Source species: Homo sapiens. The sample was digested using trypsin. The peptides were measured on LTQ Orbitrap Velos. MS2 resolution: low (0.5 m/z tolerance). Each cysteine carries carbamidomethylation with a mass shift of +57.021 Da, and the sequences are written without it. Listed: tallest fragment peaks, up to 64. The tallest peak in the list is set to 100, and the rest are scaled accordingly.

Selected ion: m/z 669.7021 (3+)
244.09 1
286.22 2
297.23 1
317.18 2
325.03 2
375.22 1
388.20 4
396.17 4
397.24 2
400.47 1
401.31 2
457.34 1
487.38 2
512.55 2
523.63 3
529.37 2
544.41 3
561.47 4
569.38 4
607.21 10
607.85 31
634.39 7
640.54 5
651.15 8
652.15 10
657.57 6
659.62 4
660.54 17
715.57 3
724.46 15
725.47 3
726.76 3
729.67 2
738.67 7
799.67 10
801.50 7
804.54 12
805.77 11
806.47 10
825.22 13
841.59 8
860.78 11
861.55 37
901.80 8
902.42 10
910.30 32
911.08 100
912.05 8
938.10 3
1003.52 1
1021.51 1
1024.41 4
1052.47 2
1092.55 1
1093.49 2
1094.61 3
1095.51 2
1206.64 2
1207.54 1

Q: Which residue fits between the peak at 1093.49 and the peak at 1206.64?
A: Spacing 113.15 -> leucine or isoleucine (L/I), residue mass 113.08.

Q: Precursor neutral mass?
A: Result 2006.084 Da; calc: (m/z − 1.00728) × 3.

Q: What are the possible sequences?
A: SVVNMEWDK(+4.03)IWAFNK(+4.03)K(+4.03)
How sure: high

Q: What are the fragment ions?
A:
b3	286.22
y9^3	388.20
y4	544.41
y14^3	607.85
b6	660.54
y6	801.50
y12^2	804.54
y13^2	861.55
y14-H2O^2 or y14-NH3^2	902.42
y14^2	911.08
b9	1093.49
b10	1206.64
b10 iso1	1207.54

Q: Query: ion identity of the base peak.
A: For m/z 911.08, the assignment is y14^2: the last 14 residues (VNMEWDKIWAFNKK), charge 2+.

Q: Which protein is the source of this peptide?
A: Bifunctional glutamate/proline--tRNA ligase (EPRS1, P07814), residues 483 to 498.

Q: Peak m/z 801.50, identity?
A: The peak at m/z 801.50 is assigned to y6, which represents the last 6 residues (WAFNKK), charge 1+.